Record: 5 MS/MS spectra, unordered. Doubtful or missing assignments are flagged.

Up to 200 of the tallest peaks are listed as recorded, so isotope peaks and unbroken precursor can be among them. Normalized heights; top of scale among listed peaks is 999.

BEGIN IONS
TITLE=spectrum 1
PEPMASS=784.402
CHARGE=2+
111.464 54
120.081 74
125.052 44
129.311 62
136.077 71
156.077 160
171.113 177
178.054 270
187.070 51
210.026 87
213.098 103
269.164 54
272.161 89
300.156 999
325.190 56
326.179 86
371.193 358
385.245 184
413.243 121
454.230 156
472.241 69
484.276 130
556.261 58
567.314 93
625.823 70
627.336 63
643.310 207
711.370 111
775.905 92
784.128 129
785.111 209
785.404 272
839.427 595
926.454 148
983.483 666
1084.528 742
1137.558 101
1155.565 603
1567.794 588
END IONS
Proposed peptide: IGEIATGSPVSTELGH
Assignment confidence: 99%
Mods: none
Explained intensity: 79%
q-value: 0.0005
Peptide ends: one end was not made by the enzyme
Annotated peaks: 156.08 y1, 213.10 y2, 326.18 y3, 643.31 y6, 839.43 y8, 926.45 y9, 983.48 y10, 1084.53 y11, 1155.57 y12, 171.11 b2, 300.16 b3, 413.24 b4, 484.28 b5, 1137.56 y12-H2O, 625.82 y13-H2O++, 567.31 b6-H2O, 711.37 b8-H2O, 272.16 a3, 385.25 a4, 1567.79 prec, 187.07 GE internal, 371.19 GEIA internal, 627.34 PVSTEL internal

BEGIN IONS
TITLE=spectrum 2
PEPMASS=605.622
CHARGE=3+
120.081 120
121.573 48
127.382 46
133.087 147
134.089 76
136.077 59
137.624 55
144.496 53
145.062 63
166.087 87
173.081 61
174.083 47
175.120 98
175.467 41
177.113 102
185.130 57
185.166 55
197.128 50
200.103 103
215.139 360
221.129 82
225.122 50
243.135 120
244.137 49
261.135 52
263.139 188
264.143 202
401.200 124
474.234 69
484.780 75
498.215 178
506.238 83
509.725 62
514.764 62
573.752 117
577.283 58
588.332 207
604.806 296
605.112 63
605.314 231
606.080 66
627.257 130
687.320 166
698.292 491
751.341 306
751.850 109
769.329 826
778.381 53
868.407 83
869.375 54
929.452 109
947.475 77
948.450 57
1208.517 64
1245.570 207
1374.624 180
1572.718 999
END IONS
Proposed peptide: not identified

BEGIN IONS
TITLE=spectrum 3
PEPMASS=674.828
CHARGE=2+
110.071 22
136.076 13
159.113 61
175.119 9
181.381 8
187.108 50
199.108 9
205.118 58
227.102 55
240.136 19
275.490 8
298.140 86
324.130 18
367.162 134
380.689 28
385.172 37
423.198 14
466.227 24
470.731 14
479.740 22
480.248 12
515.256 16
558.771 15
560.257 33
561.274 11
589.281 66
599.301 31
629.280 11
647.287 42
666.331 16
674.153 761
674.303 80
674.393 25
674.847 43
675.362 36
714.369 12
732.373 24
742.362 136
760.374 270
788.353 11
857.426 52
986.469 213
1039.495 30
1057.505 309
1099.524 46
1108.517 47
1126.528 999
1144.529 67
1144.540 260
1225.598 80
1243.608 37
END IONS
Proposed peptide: GEHVHSLPEASVS
Assignment confidence: 99%
Mods: none
Explained intensity: 66%
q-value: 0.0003
Peptide ends: one end was not made by the enzyme
Annotated peaks: 205.12 y2, 589.28 y6, 324.13 b3, 423.20 b4, 560.26 b5, 647.29 b6, 760.37 b7, 380.69 b7++, 857.43 b8, 986.47 b9, 1057.51 b10, 1144.54 b11, 1243.61 b12, 187.11 y2-H2O, 629.28 b6-H2O, 742.36 b7-H2O, 1039.50 b10-H2O, 1126.53 b11-H2O, 1225.60 b12-H2O, 732.37 a7, 199.11 PE-CO internal, 227.10 PE internal, 298.14 PEA internal, 385.17 PEAS internal, 110.07 H immonium

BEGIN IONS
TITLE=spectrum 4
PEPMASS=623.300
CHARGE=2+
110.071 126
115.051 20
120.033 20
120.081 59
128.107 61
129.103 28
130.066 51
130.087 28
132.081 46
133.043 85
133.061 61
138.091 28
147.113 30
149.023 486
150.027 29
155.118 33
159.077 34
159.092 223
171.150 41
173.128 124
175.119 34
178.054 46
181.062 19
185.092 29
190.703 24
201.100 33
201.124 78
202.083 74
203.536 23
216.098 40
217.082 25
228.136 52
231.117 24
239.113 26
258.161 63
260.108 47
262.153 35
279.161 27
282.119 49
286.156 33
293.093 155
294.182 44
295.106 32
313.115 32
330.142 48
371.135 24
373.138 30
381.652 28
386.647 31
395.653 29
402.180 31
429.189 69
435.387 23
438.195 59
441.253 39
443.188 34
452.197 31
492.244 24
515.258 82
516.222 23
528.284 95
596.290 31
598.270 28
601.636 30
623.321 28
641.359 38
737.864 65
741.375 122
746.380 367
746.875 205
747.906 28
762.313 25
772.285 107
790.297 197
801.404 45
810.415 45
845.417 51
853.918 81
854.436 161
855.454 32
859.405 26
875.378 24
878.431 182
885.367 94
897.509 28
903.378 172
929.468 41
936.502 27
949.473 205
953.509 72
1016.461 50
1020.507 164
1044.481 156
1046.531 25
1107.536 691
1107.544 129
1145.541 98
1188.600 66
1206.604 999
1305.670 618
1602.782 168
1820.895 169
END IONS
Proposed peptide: HTYLPLEVC(+57.02)N
Assignment confidence: 45%
Annotated peaks: 133.06 y1, 293.09 y2, 239.11 b2, 402.18 b3, 515.26 b4, 854.44 b7, 953.51 b8, 115.05 y1-H2O, 110.07 H immonium, 133.04 C(cam) immonium

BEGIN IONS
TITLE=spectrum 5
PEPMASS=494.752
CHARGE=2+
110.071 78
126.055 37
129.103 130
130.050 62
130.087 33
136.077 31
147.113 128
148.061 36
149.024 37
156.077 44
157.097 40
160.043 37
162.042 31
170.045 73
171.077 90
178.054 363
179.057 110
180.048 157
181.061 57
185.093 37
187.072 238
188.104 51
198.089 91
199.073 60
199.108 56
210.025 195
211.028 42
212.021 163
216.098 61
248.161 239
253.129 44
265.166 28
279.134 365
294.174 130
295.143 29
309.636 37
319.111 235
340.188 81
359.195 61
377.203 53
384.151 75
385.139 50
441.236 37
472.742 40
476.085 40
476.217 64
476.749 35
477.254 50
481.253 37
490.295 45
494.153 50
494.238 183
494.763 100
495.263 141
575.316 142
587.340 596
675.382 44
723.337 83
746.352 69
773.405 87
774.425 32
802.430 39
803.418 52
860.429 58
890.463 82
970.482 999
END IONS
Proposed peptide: QSGEPLETK
Assignment confidence: 99%
Mods: none
Explained intensity: 30%
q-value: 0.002
Peptide ends: one end was not made by the enzyme
Annotated peaks: 147.11 y1, 248.16 y2, 377.20 y3, 587.34 y5, 294.17 y5++, 773.41 y7, 860.43 y8, 216.10 b2, 129.10 y1-H2O, 130.09 y1-NH3, 359.20 y3-H2O, 198.09 b2-H2O, 199.07 b2-NH3, 384.15 b4-H2O, 385.14 b4-NH3, 723.34 b7-H2O, 188.10 a2, 340.19 EPL internal, 441.24 PLET internal

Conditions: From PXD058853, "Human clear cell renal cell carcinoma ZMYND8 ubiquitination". The material is from Homo sapiens. The sample was digested using trypsin. Spectra were acquired on LTQ Orbitrap Elite. Fragment m/z values are singly charged equivalents where a charge could be assigned, and as recorded otherwise.